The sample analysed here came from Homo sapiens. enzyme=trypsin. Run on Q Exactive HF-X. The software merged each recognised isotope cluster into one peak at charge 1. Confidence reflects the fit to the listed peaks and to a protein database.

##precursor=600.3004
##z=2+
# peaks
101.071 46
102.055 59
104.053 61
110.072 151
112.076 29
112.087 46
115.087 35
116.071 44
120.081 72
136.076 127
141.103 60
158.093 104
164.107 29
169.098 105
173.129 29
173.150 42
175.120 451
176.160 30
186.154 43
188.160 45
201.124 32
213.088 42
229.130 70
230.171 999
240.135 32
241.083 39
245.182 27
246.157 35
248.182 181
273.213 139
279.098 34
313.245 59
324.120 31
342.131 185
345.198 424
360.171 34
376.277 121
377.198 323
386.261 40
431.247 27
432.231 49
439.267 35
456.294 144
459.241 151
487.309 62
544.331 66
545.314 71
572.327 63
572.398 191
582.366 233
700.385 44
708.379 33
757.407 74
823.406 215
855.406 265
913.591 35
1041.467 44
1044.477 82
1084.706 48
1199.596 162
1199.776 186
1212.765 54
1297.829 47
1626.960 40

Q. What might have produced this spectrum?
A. (+229.16)-N(+0.98)SLYDMAR 99%

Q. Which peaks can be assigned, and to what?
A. Imm-M (104.05); Imm-R-NH3 (112.09); Imm-Y (136.08); y1-NH3 (158.09); y1 (175.12); y2-NH3 (229.13); cleaved tag (230.17); y2 (246.16); b1 (345.20); y3-NH3 (360.17); y3 (377.20); b2 (432.23); b3 (545.31); b4 (708.38); b5 (823.41); y7 (855.41); precursor (1199.60)

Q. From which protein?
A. RNA-binding protein 4B (RBM4B, Q9BQ04), residues 337 to 344; number of other genes with the same peptide: 1.

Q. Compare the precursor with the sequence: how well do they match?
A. Theoretical m/z = 600.3000, thus error = +0.6 ppm.

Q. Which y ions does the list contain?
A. y1, y2, y3 and y7.